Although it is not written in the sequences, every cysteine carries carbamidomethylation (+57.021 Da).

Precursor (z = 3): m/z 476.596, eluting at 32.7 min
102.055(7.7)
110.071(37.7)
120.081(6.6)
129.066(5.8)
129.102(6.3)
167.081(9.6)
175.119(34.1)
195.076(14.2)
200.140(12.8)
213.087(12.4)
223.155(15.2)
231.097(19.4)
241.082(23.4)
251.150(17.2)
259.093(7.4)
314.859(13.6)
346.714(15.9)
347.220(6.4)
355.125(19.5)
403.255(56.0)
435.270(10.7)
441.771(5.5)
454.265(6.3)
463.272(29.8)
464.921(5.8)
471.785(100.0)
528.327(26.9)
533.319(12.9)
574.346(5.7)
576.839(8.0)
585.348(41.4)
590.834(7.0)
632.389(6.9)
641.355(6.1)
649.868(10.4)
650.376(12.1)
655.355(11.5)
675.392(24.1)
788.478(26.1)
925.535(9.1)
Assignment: EENIHLTRFLR
Est. probability: 99%
Theoretical neutral mass: 1426.7681 Da | Cleavages seen: 8 of 10 | Neutral mass: 1426.766 Da
Interpreted peaks:
102.055(7.7) <a1>
110.071(37.7) <immonium H>
120.081(6.6) <immonium F>
129.066(5.8) <n/a>
129.102(6.3) <n/a>
167.081(9.6) <n/a>
175.119(34.1) <y1>
195.076(14.2) <n/a>
200.140(12.8) <n/a>
213.087(12.4) <n/a>
223.155(15.2) <IH-28 internal>
231.097(19.4) <a2>
241.082(23.4) <b2-18>
251.150(17.2) <IH internal>
259.093(7.4) <b2>
314.859(13.6) <n/a>
346.714(15.9) <y5^2>
347.220(6.4) <n/a>
355.125(19.5) <b3-18>
403.255(56.0) <y6^2>
435.270(10.7) <y3>
441.771(5.5) <n/a>
454.265(6.3) <n/a>
463.272(29.8) <y7-17^2>
464.921(5.8) <n/a>
471.785(100.0) <y7^2>
528.327(26.9) <y8^2>
533.319(12.9) <n/a>
574.346(5.7) <y4-17>
576.839(8.0) <y9-17^2>
585.348(41.4) <y9^2>
590.834(7.0) <n/a>
632.389(6.9) <n/a>
641.355(6.1) <y10-17^2>
649.868(10.4) <y10^2>
650.376(12.1) <n/a>
655.355(11.5) <n/a>
675.392(24.1) <y5-17>
788.478(26.1) <y6-17>
925.535(9.1) <y7-17>

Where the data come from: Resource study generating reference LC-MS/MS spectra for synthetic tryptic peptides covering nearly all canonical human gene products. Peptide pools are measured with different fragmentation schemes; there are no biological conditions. Conditions of this sample: run type: standard. Fragmentation technique: HCD. The sample consists of synthetic peptides.